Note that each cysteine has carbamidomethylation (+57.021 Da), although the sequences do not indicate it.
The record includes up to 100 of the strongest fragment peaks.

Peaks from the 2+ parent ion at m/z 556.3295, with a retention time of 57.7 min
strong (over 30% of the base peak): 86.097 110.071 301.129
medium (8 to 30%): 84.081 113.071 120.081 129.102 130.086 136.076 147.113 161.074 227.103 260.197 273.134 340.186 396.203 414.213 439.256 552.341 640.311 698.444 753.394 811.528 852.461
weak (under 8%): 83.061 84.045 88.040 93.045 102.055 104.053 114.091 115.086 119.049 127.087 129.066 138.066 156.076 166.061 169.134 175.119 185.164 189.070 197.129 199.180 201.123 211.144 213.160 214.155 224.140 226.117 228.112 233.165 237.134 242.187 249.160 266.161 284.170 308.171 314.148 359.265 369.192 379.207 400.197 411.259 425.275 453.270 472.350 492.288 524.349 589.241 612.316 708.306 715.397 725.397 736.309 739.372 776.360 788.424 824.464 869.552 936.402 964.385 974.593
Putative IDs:
#1 HYLPELVLK, probability 99%
Modifications: none
Formula: C54H86N12O13
Calculated monoisotopic mass: 1110.6437 Da
Precursor error: +0.6 ppm
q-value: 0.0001
Measured neutral mass: 1110.644 Da
Residues whose order the peaks leave open: P4-E5
Explained peaks: 147.11 = y1, 260.20 = y2, 359.27 = y3, 472.35 = y4, 698.44 = y6, 811.53 = y7, 974.59 = y8, 301.13 = b2, 414.21 = b3, 640.31 = b5, 753.39 = b6, 852.46 = b7, 129.10 = y1-H2O, 130.09 = y1-NH3, 242.19 = y2-H2O, 396.20 = b3-H2O, 273.13 = a2, 612.32 = a5, 725.40 = a6, 824.46 = a7, 185.16 = internal-LV-CO, 211.14 = internal-LP, 213.16 = internal-LV, 227.10 = internal-PE, 340.19 = internal-LPE, 439.26 = internal-PELV, 453.27 = internal-LPEL, 552.34 = internal-PELVL, 84.05 = immonium E-H2O, 84.08 = immonium K-NH3, 86.10 = immonium L/I, 102.06 = immonium E, 110.07 = immonium H, 136.08 = immonium Y

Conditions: Derived from Dreissena polymorpha. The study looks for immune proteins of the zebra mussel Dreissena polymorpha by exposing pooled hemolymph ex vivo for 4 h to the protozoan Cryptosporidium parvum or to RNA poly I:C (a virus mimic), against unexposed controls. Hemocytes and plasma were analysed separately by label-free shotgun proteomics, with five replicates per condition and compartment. Hemolymph centrifuged into hemocytes (Tri-reagent extraction) and plasma (acetone precipitation); short SDS-PAGE migration, single band, trypsin digestion; nanoLC C18 90 min gradient, Q Exactive HF data-dependent Top20, spectral counting. Peptides were generated by digestion with trypsin. Instrument: Q Exactive HF.